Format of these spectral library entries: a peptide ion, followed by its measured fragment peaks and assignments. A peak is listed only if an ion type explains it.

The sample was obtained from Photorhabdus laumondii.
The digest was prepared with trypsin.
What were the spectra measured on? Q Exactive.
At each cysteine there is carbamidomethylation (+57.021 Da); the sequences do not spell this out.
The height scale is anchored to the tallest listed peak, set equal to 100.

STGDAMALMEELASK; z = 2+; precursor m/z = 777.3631
129.103 11 y1-18
147.113 10 y1
161.092 35 a2
171.077 16 b2-18
189.087 45 b2
228.098 18 b3-18
234.145 21 y2
244.093 17 int. GDA
274.101 14 int. TGD
305.182 26 y3
343.125 18 b4-18
361.135 26 b4
414.162 29 b5-18
418.266 20 y4
432.173 22 b5
503.215 10 int. LMEE
545.201 10 b6-18
547.309 17 y5
563.214 9 b6
634.247 8 b7
676.352 29 y6
807.392 65 y7
920.477 71 y8
991.514 100 y9
1122.555 57 y10
1193.591 25 y11
1308.619 11 y12
1365.643 29 y13
Certainty: high, 99%

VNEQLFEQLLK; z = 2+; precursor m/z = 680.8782
101.072 25 immonium Q
102.055 16 immonium E
120.081 58 immonium F
129.103 50 y1-18
130.087 26 y1-17
147.113 51 y1
186.124 24 a2
197.092 42 b2-17
214.119 96 b2
260.198 27 y2
326.136 16 b3-17
343.162 51 b3
372.151 26 int. NEQ
373.281 21 y3
405.175 23 int. FEQ
501.346 20 y4
518.261 26 int. EQLF
630.384 40 y5
631.346 18 y10^2+
777.452 100 y6
890.538 83 y7
1001.567 28 y8-17
1018.599 32 y8
1147.640 51 y9
1261.678 15 y10
Certainty: high, 99%

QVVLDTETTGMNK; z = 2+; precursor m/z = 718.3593
129.103 21 y1-18
147.113 15 y1
200.140 100 a2
210.124 33 b2-18
211.107 10 b2-17
228.135 63 b2
261.156 21 y2
309.193 23 b3-18
310.175 24 b3-17
327.203 27 b3
550.268 15 y5
651.315 22 y6
709.354 53 prec-18^2+
780.358 15 y7
881.405 41 y8
978.419 10 y9-18
996.432 67 y9
1109.516 55 y10
1157.557 10 b11-18
1208.584 62 y11
Certainty: high, 99%

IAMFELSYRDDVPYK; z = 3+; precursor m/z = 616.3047
129.103 20 y1-18
130.087 20 y1-17
136.076 16 immonium Y
147.113 36 y1
157.134 71 a2
173.129 22 int. LS-28
183.113 15 int. LS-18
185.129 68 b2
197.129 9 int. VP
201.124 17 int. LS
215.103 7 int. DV
233.129 20 int. PY-28
249.124 7 int. FE-28
251.122 27 int. MF-28
261.124 18 int. PY
277.118 13 int. FE
279.115 9 int. MF
310.177 20 y2
407.229 100 y3
408.159 9 int. MFE
506.298 39 y4
621.326 8 y5
628.320 15 y10^2+
692.841 25 y11^2+
766.375 51 y12^2+
831.896 61 y13^2+
867.415 51 y14^2+
1125.521 23 y9-17
1142.551 14 y9
1255.633 10 y10
1384.673 7 y11
1385.661 9 y11 13C
Certainty: high, 99%

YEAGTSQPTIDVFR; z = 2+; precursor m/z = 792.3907
136.076 41 immonium Y
159.077 3 int. GT
175.119 9 y1
187.144 2 int. TI-28
212.103 3 int. AGT-18
215.139 2 int. TI
216.098 4 int. SQ
230.114 6 int. AGT
265.119 34 a2
293.113 43 b2
299.135 6 int. TSQ-18
317.145 2 int. TSQ
322.187 5 y2
364.151 10 b3
393.181 4 a4
421.174 2 b4
421.256 14 y3
424.237 3 y7^2+
479.263 2 y8-18^2+
494.221 2 a5
504.209 4 b5-18
522.221 3 b5
536.284 11 y4
591.241 4 b6-18
649.367 3 y5
719.298 3 b7-18
737.307 2 b7
750.415 5 y6
847.468 100 y7
957.520 2 y8-18
958.504 7 y8-17
975.526 13 y8
1062.559 29 y9
1163.609 9 y10
1220.628 18 y11
1273.652 3 y12-18
1291.667 21 y12
Certainty: high, 99%